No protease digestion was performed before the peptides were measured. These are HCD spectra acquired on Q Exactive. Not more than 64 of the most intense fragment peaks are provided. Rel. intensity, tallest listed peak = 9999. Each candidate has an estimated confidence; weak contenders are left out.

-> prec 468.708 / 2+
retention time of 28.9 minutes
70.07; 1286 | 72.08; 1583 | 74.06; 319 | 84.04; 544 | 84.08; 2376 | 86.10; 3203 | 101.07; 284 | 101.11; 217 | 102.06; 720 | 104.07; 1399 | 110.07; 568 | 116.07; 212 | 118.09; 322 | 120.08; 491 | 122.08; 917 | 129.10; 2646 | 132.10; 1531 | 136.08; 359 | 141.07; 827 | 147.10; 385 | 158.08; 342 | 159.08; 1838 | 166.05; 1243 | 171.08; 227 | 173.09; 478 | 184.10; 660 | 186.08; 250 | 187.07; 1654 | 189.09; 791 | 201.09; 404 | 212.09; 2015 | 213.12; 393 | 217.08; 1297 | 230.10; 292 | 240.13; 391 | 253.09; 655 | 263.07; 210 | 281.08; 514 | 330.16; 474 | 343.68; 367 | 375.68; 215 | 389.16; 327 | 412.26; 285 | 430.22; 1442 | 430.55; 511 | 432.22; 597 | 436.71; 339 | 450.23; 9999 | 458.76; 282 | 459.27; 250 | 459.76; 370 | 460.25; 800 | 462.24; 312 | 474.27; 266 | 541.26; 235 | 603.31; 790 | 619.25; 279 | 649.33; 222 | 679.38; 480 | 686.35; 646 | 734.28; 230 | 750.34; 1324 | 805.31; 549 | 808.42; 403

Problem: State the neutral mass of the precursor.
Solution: 935.401 Da; that is (m/z − 1.00728) times 2.

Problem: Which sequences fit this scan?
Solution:
  GEM[Oxidation]ERDAL | firm

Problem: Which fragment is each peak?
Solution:
| m/z | ion |
|---|---|
| 86.10 | immonium L/I |
| 159.08 | a2 |
| 187.07 | b2 |
| 132.10 | y1 |
| 750.34 | y6 |
| 603.31 | y5 |
| 102.06 | immonium E |
| 686.35 | y6-CH4SO |
| 805.31 | b7 |
| 84.04 | immonium E-H2O |
| 343.68 | y6-CH4SO++ |
| 436.71 | parent-CH4SO++ |
| 619.25 | b5 |
| 474.27 | y4 |
| 734.28 | b6 |
| 375.68 | y6++ |

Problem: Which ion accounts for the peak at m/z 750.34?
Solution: It is y6 at m/z 750.34: the last 6 residues (MERDAL), charge 1+.

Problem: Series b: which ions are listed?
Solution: b2, b5, b6 and b7.

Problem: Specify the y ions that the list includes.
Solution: y1, y4, y5 and y6.